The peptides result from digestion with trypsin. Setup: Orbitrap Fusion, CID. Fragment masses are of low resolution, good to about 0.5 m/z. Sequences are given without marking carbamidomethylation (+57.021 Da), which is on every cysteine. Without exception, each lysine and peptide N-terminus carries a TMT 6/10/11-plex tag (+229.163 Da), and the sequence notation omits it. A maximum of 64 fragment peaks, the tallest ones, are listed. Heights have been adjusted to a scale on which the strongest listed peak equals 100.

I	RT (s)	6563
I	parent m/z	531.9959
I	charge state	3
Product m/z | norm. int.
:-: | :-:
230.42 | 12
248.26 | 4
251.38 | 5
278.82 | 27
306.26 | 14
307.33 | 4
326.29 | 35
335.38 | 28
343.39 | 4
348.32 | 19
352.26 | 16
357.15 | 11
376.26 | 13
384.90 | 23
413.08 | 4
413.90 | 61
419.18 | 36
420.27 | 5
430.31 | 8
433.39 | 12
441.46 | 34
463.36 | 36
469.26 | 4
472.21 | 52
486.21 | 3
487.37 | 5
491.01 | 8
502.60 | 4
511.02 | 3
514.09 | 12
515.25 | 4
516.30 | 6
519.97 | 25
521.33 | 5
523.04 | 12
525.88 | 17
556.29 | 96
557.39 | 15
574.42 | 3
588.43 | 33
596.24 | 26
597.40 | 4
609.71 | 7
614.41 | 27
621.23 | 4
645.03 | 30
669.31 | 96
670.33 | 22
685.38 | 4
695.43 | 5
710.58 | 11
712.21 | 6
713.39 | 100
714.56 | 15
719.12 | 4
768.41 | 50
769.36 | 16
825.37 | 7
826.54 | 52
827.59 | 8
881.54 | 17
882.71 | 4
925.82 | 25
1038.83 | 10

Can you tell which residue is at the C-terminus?
Arginine, i.e. R.

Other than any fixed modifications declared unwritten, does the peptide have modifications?
None.

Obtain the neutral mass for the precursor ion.
By the relation M = (m/z − 1.00728) × 3, M is 1592.966 Da.

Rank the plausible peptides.
SLPSVLVIHLMR (confidence 0.99)

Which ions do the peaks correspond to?
306.26: y2 +MR | 419.18: y3 +L | 556.29: y4 +H | 278.82: y4^2+ | 669.31: y5 +I | 335.38: y5^2+ | 768.41: y6 +V | 384.90: y6^2+ | 881.54: y7 +L | 441.46: y7^2+ | 491.01: y8^2+ +V | 430.31: b2 +SL | 614.41: b4 +PS | 713.39: b5 +V | 826.54: b6 +L | 413.90: b6^2+ | 463.36: b7^2+ +V | 519.97: b8^2+ +I | 588.43: b9^2+ +H | 645.03: b10^2+ +L | 710.58: b11^2+ +M | 695.43: b5-H2O | 511.02: b8-H2O^2+ | 420.27: y3 13C | 557.39: y4 13C | 670.33: y5 13C | 714.56: b5 13C | 769.36: y6 13C | 827.59: b6 13C | 882.71: y7 13C

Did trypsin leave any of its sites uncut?
Zero missed sites.

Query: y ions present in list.
y2, y3, y4, y5, y6, y7 and y8.